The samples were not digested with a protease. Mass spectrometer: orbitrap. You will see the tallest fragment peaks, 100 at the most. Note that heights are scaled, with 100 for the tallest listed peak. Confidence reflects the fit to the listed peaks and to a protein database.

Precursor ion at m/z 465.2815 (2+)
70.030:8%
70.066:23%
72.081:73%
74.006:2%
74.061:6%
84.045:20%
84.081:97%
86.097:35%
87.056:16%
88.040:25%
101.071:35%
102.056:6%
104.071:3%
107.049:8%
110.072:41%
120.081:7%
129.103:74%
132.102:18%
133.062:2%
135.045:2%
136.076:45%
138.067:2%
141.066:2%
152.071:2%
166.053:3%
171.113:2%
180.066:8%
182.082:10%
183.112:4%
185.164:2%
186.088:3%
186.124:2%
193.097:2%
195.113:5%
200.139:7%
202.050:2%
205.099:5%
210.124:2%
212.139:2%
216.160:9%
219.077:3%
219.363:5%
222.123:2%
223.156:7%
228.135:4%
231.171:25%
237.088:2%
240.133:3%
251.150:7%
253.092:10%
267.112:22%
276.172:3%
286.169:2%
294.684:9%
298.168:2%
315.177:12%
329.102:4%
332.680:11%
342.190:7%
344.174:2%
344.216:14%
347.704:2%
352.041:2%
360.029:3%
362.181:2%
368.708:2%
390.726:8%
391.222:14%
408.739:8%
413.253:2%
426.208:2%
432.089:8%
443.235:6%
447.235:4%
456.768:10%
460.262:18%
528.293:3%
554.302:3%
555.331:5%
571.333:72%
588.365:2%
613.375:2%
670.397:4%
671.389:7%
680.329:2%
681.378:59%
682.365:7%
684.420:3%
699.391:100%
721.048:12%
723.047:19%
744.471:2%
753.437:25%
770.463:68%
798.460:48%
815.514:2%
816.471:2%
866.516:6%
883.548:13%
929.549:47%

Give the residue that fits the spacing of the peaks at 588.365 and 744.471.
The residue matching the gap of 156.106 is arginine (R), residue mass 156.101.

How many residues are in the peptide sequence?
Number of residues: 8.

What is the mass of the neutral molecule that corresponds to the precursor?
928.548 Da. Working: subtract the proton mass 1.00728 from the m/z, then multiply by 2.

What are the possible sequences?
NARTKQVL - 99%

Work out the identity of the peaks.
699.391 [b6], 84.081 [Imm-K-17], 72.081 [Imm-V], 571.333 [b5], 770.463 [a7], 681.378 [b6-18], 798.460 [b7], 929.549 [parent], 86.097 [Imm-L/I], 101.071 [Imm-Q], 231.171 [y2], 84.045 [Imm-Q-17], 132.102 [y1], 87.056 [a1], 391.222 [b7-17^2], 456.768 [parent-17^2], 390.726 [b7-18^2], 682.365 [b6-17], 342.190 [b3], 443.235 [b4], 74.061 [Imm-T], 554.302 [b5-17], 186.088 [b2], 588.365 [y5], 426.208 [b4-17], 744.471 [y6], 222.123 [b4^2], 815.514 [y7], 286.169 [b5^2]

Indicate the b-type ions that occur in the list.
b2, b3, b4, b5, b6 and b7.

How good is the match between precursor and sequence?
The calculated m/z is 465.2800, so the error is +3.3 ppm.

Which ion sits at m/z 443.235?
m/z: 443.235 | Ion: b4 | Description: the first 4 residues (NART), charge 1+

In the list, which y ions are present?
y1, y2, y5, y6 and y7.